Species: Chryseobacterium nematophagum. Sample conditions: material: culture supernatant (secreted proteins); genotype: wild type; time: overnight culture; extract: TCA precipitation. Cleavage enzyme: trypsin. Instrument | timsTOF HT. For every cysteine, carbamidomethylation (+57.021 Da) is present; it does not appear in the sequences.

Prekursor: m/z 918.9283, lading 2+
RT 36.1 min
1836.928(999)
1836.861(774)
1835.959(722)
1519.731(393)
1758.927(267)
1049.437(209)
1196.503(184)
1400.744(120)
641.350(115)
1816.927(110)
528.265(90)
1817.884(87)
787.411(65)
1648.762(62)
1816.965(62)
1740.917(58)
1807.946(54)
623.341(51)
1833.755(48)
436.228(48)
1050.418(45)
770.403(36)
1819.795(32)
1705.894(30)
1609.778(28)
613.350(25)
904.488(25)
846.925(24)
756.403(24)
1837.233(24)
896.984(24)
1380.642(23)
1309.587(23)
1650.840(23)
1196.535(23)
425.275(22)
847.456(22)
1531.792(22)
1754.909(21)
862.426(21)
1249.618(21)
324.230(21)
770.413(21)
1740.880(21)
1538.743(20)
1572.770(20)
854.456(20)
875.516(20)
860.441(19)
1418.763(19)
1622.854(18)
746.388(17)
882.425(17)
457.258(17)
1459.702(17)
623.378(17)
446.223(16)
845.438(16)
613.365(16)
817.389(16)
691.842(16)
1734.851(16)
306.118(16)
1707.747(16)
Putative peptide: TSEPLIFPEEHYCSK (strong)
Calculated monoisotopic mass: 1835.8400 Da | Mass error: +1.1 ppm | Protein: Uncharacterized protein (D1632_15610, A0A3M7L888) | Residues: 134-148 | Neutral mass: 1835.842 Da
Identified fragments:
m/z 324.230: internal PLI
m/z 528.265: b5
m/z 623.341: b6-18
m/z 641.350: b6
m/z 770.413: b7-18
m/z 1049.437: y8
m/z 1196.503: y9
m/z 1309.587: y10
m/z 1519.731: y12
m/z 1648.762: y13